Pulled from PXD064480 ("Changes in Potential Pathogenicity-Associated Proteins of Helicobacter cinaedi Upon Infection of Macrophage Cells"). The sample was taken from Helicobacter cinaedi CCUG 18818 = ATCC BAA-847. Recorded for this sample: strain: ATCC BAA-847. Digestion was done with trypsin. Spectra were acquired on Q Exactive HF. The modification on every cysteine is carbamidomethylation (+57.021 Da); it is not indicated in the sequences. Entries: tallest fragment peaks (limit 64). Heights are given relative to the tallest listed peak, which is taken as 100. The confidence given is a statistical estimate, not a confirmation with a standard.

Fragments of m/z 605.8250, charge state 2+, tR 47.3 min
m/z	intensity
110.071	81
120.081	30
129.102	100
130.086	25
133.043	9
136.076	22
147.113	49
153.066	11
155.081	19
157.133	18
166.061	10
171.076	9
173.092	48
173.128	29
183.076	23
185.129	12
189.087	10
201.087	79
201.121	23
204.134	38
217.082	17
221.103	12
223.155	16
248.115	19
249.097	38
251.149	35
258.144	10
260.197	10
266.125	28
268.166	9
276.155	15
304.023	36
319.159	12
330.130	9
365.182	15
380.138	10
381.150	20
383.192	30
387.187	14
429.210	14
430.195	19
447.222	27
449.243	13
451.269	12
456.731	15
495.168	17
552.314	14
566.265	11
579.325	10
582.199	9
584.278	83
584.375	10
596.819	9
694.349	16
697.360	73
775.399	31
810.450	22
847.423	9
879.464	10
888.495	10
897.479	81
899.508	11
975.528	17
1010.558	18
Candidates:
  EAISIIHQDGK (0.99)
PTMs: none; Chemical formula: C52H87N15O18; Calculated monoisotopic mass: 1209.6354 Da; Mass error: +0.1 ppm; Intensity explained: 68%; Bonds covered: 9 of 10; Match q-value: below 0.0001; From protein: Fumarate reductase flavoprotein subunit (frdA, A0AAI8MPC7); Taxon: Helicobacter cinaedi; Measured neutral mass: 1209.635 Da
Assignments: 147.11: y1, 204.13: y2, 319.16: y3, 447.22: y4, 584.28: y5, 697.36: y6, 810.45: y7, 897.48: y8, 449.24: y8(2+), 1010.56: y9, 201.09: b2, 129.10: y1-18, 130.09: y1-17, 429.21: y4-18, 430.20: y4-17, 566.27: y5-18, 879.46: y8-18, 183.08: b2-18, 383.19: b4-18, 173.09: a2, 596.82: precursor-18(2+), 157.13: internal AI-28, 173.13: internal IS-28, 185.13: internal AI, 201.12: internal IS, 223.16: internal IH-28, 251.15: internal IH, 266.13: internal HQ, 381.15: internal HQD, 451.27: internal SIIH, 110.07: imm(H)